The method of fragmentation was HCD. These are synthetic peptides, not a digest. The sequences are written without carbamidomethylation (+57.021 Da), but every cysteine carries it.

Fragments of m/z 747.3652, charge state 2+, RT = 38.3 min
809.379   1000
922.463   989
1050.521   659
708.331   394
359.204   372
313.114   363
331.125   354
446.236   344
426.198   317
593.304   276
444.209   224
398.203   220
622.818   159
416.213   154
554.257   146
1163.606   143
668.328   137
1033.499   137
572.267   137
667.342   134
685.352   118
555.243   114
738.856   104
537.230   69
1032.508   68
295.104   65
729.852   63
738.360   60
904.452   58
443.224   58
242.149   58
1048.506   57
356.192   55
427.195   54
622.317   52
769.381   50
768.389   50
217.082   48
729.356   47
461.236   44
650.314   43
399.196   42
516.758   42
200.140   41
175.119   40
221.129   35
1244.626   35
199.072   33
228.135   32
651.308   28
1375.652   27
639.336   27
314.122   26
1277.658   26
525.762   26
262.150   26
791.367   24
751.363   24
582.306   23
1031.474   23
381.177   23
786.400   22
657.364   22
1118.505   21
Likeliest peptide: ESNLQLTDFSPSR
Certainty: 99%
Close rivals: none
Modified residues: none
Molecular formula: C63H100N18O24
Theoretical neutral mass: 1492.7158 Da
Error: +0.0 ppm
Explained intensity: 86%
Residues whose order the peaks leave open: E1-S2
Fragment assignments:
809.379   1000 <y7>
922.463   989 <y8>
1050.521   659 <y9>
708.331   394 <y6>
359.204   372 <y3>
313.114   363 <b3-H2O>
331.125   354 <b3>
446.236   344 <y4>
426.198   317 <b4-H2O>
593.304   276 <y5>
444.209   224 <b4>
398.203   220 <unassigned>
622.818   159 <unassigned>
416.213   154 <a4>
554.257   146 <b5-H2O>
1163.606   143 <y10>
668.328   137 <b6-NH3>
1033.499   137 <y9-NH3>
572.267   137 <b5>
667.342   134 <b6-H2O>
685.352   118 <b6>
555.243   114 <b5-NH3>
738.856   104 <precursor-NH3 2+>
537.230   69 <unassigned>
1032.508   68 <y9-H2O>
295.104   65 <unassigned>
729.852   63 <unassigned>
738.360   60 <precursor-H2O 2+>
904.452   58 <y8-H2O>
443.224   58 <internal SNLQ>
242.149   58 <internal LQ>
1048.506   57 <unassigned>
356.192   55 <internal NLQ>
427.195   54 <unassigned>
622.317   52 <unassigned>
769.381   50 <unassigned>
768.389   50 <b7-H2O>
217.082   48 <b2>
729.356   47 <unassigned>
461.236   44 <unassigned>
650.314   43 <unassigned>
399.196   42 <unassigned>
516.758   42 <y9-H2O 2+>
200.140   41 <internal NL-CO>
175.119   40 <y1>
221.129   35 <unassigned>
1244.626   35 <unassigned>
199.072   33 <b2-H2O>
228.135   32 <internal NL>
651.308   28 <unassigned>
1375.652   27 <unassigned>
639.336   27 <unassigned>
314.122   26 <unassigned>
1277.658   26 <y11>
525.762   26 <y9 2+>
262.150   26 <y2>
791.367   24 <y7-H2O>
751.363   24 <unassigned>
582.306   23 <y10 2+>
1031.474   23 <b9-NH3>
381.177   23 <unassigned>
786.400   22 <b7>
657.364   22 <unassigned>
1118.505   21 <b10-NH3>